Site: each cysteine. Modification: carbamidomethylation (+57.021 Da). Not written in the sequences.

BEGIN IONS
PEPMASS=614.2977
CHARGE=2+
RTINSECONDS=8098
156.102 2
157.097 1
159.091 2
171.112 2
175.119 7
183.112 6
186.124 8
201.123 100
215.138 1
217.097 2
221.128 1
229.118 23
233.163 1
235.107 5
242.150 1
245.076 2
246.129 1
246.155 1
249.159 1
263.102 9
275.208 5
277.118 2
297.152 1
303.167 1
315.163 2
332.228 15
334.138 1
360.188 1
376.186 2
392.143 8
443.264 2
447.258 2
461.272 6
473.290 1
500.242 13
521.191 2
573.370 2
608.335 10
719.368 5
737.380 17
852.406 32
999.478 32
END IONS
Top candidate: DLFDEFEGKK, probability 99%
PTMs: none
Calculated monoisotopic mass: 1226.5819 Da
Precursor mass error: -0.9 ppm
Explained intensity: 89%
Species: Pseudomonas aeruginosa
Fragment annotation: int(GK) 186.124 | a2 201.123 | b2 229.118 | int(FD-CO) 235.107 | int(DE) 245.076 | int(FD) 263.102 | y2 275.208 | int(EF) 277.118 | int(EGK-H2O) 297.152 | int(EGK) 315.163 | y3 332.228 | int(FEG) 334.138 | y6-H2O++ 360.188 | b3 376.186 | int(FDE) 392.143 | y4-H2O 443.264 | y4 461.272 | y8++ 500.242 | int(DEFE) 521.191 | y5 608.335 | y6-H2O 719.368 | y6 737.380 | y7 852.406 | y8 999.478

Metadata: Organism of origin: Pseudomonas aeruginosa PAO1. The sample: material: cells; medium: M9 minimal medium; time: 16 h (mid-log phase). Enzymatic digestion was performed using trypsin. Run on Q Exactive.